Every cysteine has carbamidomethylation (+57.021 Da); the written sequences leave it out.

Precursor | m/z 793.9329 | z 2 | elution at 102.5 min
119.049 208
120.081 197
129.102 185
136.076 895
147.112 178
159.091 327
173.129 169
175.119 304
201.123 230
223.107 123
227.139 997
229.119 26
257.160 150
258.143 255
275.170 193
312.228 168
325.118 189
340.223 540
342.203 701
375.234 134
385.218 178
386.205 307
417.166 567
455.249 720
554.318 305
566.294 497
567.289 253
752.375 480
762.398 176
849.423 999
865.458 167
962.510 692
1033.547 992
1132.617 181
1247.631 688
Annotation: 175.119 = y1 | 375.234 = y3 | 762.398 = y6 | 849.423 = y7 | 962.510 = y8 | 1033.547 = y9 | 1132.617 = y10 | 1247.631 = y11 | 227.139 = b2 | 340.223 = b3 | 455.249 = b4 | 554.318 = b5 | 312.228 = a3 | 173.129 = int(IS-CO) | 201.123 = int(IS) | 229.119 = int(ID) | 342.203 = int(LID)
Best match: [+42.0106]-ALIDVAISCLNSIR, probability 99%
Modifications: acetylation on the N-terminus
Precursor mass error: +0.9 ppm
Cleavages seen: 9 of 13
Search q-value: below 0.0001

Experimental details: The sample derives from Arabidopsis thaliana. Liquid-grown seedling roots treated with NAA; DTSSP crosslinking, microsome solubilisation in CHAPS, anti-GFP magnetic bead co-IP; short SDS-PAGE, in-gel trypsin digestion; C18 nanoLC 60 min gradient, Q Exactive HF, top-12 HCD. Experimental condition: strain: Col-0; material: roots; treatment: naphthyl acetic acid; dose: 5 µM; time: 3 days after treatment (17 days growth); medium: 0.3x Murashige and Skoog, 1% sucrose, liquid; extract: anti-GFP co-immunoprecipitation of crosslinked microsomes. Enzyme: trypsin.